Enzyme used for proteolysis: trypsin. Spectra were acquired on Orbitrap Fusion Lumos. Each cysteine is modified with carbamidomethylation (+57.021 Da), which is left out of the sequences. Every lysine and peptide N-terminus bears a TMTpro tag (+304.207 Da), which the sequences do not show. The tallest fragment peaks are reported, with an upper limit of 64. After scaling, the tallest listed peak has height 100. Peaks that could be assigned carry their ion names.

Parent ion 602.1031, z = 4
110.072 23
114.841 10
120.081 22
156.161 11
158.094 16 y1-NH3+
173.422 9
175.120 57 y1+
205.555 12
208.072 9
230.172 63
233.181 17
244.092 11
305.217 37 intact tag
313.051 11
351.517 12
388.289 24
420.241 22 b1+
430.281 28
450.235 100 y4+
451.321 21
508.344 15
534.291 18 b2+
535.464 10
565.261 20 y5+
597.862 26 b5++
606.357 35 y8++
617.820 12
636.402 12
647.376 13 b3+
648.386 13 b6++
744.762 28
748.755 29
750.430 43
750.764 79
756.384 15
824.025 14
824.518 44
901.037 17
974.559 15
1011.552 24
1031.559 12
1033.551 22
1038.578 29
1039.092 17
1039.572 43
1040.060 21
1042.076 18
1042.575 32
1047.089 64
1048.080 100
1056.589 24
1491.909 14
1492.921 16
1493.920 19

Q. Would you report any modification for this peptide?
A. No reportable modification.

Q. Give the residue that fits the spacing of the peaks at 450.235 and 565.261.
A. Here the gap is 115.026, a match for aspartate (D) with its residue mass of 115.027.

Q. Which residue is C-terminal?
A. Arginine, written R.

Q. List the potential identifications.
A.
- DNLKDTLKDTSSR | very strong

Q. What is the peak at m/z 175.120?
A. The peak at m/z 175.120 is y1+: the last residue (R), charge 1+.

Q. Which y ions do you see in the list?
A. y1, y4, y5 and y8.

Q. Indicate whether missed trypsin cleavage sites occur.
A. missed=2; after K4 and K8.